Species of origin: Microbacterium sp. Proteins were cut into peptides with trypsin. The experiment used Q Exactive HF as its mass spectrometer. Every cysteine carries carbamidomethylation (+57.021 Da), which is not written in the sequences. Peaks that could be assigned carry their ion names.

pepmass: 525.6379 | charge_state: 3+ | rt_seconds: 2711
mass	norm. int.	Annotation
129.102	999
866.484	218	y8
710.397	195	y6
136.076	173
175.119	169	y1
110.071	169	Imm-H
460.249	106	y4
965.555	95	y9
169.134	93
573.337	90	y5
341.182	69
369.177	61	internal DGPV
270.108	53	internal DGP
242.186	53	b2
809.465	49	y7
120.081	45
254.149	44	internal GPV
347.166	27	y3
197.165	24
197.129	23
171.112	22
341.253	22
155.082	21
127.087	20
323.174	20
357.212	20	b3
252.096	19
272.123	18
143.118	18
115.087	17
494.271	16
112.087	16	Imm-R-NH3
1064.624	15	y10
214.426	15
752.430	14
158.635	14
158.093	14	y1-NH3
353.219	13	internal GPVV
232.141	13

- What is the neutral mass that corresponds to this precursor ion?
  That works out to 1573.892 Da: (m/z − 1.00728) × 3.

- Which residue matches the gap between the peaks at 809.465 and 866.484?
  The gap amounts to 57.019; the matching residue is glycine (G) at residue mass 57.021.

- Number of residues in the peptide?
  Its length is 15 residues.

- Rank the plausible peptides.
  {"LKDGPVVGVHLLGDR": "high, 99%"}

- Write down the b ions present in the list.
  b2 and b3.

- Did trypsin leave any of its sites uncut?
  1, C-terminal to K2.

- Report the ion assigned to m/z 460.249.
  That peak, m/z 460.249, is y4: the last 4 residues (LGDR), charge 1+.

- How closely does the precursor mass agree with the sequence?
  The calculated m/z comes out at 525.6386, for an error of -1.4 ppm.